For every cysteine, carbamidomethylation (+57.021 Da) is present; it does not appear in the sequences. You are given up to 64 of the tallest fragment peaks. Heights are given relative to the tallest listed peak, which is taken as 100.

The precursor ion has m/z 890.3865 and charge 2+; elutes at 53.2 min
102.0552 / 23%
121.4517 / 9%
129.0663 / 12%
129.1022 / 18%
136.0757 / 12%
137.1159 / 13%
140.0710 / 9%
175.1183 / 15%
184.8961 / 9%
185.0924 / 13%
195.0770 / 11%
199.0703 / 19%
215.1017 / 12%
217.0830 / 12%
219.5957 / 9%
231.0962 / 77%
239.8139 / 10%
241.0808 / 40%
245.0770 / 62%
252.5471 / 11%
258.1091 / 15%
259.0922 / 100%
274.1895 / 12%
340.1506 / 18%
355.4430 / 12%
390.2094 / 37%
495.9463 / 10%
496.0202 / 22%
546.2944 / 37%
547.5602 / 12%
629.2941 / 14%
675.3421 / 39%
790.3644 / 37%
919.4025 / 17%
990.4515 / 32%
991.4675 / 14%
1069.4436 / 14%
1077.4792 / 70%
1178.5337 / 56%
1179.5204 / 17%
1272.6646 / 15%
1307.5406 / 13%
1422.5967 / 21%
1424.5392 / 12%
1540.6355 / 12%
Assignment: EEVDETSAEDEGVSQR
Assignment confidence: confident
PTMs: none
Chemical formula: C69H110N20O35
Theoretical neutral mass: 1778.7442 Da
Error: +8.0 ppm
Intensity explained: 67%
Protein match: Chloride intracellular channel protein 1 (CLIC1, O00299)
Protein's organism: Homo sapiens
Observed mass: 1778.758 Da
Labelled peaks: 175.1183 [y1] | 390.2094 [y3] | 546.2944 [y5] | 675.3421 [y6] | 790.3644 [y7] | 919.4025 [y8] | 990.4515 [y9] | 1077.4792 [y10] | 1178.5337 [y11] | 1422.5967 [y13] | 259.0922 [b2] | 241.0808 [b2-H2O] | 340.1506 [b3-H2O] | 102.0552 [a1] | 231.0962 [a2] | 215.1017 [internal-VD] | 217.0830 [internal-DE-CO] | 245.0770 [internal-DE]

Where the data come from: Sample organism: Homo sapiens. Sample details: material: breast tumour tissue (FFPE) spiked with super-SILAC mix. Tandem mass spectra were obtained by HCD.